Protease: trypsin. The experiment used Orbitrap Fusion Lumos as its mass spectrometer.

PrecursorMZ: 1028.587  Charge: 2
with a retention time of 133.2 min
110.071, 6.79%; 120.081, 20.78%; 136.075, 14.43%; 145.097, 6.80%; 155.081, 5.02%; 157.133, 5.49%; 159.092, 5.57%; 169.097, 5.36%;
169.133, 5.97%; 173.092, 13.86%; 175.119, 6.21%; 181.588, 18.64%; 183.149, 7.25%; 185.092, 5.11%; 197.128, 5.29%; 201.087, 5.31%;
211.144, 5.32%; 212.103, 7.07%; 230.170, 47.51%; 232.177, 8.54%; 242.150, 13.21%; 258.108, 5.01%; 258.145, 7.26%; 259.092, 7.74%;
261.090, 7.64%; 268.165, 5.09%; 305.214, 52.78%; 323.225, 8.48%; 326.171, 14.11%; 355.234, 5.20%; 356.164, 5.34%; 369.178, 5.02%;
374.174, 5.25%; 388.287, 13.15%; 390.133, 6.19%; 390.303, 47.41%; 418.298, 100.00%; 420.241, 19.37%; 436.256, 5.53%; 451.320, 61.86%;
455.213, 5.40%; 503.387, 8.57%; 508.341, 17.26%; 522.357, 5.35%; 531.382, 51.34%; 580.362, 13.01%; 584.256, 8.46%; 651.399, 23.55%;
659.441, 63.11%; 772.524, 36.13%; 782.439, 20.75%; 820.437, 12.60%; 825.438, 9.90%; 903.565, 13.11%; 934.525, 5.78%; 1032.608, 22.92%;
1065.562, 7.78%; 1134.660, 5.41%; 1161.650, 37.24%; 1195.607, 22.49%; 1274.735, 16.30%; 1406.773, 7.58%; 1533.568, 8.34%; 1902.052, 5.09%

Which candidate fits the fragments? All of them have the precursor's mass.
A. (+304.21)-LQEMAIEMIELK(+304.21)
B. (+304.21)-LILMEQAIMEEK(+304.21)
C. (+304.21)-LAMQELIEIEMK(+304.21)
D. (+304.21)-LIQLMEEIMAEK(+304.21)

The answer is D. Per candidate, the matched b and y ions number 2 for A, 5 for B, 2 for C and 12 for D.

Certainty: near certain, 99%
Fragment matches: 173.092 (internal AE-CO); 201.087 (internal AE); 242.150 (internal IQ); 259.092 (internal EE); 261.090 (internal ME); 305.214 (whole tag); 355.234 (internal IQL); 356.164 (internal LME-H2O); 374.174 (internal LME); 390.133 (internal MEE); 390.303 (a(1)); 418.298 (b(1)); 451.320 (y(1)); 503.387 (a(2)); 531.382 (b(2)); 580.362 (y(2)); 651.399 (y(3)); 659.441 (b(3)); 772.524 (b(4)); 782.439 (y(4)); 903.565 (b(5)); 1032.608 (b(6)); 1161.650 (b(7)); 1274.735 (b(8))